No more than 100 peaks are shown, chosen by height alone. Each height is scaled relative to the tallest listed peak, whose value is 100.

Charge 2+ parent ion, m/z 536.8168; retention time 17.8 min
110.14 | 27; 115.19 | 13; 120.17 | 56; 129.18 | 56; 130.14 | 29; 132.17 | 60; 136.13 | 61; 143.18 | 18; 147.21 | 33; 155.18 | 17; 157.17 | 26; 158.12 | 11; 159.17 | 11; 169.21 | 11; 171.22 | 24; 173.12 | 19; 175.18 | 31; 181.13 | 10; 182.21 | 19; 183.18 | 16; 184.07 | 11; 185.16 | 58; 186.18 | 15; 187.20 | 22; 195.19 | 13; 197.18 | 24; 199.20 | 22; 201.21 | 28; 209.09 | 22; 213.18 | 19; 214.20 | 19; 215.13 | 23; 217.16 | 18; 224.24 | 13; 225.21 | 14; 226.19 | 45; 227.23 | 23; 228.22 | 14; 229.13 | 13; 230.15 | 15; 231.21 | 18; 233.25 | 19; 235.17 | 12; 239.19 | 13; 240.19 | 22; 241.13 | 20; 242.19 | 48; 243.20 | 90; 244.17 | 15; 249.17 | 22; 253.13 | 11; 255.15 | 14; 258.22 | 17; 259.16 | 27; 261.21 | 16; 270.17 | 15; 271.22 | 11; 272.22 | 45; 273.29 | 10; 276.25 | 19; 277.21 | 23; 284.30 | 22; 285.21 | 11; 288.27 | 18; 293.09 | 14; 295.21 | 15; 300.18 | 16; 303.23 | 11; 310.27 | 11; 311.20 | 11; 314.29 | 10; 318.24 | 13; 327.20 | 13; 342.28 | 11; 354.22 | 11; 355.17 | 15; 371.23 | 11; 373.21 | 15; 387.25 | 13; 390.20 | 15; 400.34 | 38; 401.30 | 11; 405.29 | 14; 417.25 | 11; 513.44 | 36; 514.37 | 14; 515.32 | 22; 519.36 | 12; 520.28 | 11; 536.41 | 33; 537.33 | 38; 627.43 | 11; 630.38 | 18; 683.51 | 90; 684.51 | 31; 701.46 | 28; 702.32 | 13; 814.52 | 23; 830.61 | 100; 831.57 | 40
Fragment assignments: 830.61 (y7); 243.20 (b2); 683.51 (y6); 120.17 (imm. F); 226.19 (b2-NH3); 272.22 (y2); 831.57 (y7 iso1); 400.34 (y3); 513.44 (y4); 684.51 (y6 iso1); 175.18 (y1); 157.17 (y1-H2O); 215.13 (a2); 373.21 (b3-NH3); 390.20 (b3); 514.37 (y4 iso1); 225.21 (b2-H2O); 401.30 (y3 iso1)
Candidate sequences:
- NQFGLIKPR [99%]
Precursor error: +0.1 ppm
Share of listed intensity explained: 31%
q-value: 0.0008
Organism: Apis mellifera
Precursor neutral mass: 1071.619 Da
Residues whose order the peaks leave open: N1-Q2, G4-L5

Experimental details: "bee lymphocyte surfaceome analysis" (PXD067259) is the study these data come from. Sample source (organism): Apis mellifera. Conditions of this sample: material: hemocytes; extract: cell-surface tryptic shaving peptides. Digestion: trypsin. Instrument: Orbitrap Exploris 240 (fragmentation by HCD). Fragments were measured at unit resolution, so match them within 0.5 m/z.